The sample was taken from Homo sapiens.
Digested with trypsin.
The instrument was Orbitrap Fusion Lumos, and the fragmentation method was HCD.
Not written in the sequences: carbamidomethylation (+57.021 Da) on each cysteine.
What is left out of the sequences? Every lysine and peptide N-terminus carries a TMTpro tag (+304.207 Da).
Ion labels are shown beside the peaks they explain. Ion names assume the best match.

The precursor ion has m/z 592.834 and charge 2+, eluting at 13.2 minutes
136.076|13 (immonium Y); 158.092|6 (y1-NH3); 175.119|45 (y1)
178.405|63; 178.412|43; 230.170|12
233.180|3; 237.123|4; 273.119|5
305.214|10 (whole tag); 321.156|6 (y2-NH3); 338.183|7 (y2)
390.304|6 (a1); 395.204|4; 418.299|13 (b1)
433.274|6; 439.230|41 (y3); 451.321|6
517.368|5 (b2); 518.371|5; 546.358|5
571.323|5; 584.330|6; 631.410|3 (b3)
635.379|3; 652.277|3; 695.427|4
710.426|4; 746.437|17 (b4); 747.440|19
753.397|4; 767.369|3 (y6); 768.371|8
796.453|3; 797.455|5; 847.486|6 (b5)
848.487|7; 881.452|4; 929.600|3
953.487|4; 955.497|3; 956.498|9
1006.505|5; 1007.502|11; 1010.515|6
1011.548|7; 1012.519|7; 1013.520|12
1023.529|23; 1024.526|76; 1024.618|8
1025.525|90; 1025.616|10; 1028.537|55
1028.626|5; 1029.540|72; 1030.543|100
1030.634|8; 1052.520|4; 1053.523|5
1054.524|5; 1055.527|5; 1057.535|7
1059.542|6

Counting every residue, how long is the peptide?
The peptide has 7 residues.

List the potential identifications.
{"IVNDTYR": "very high, 99%"}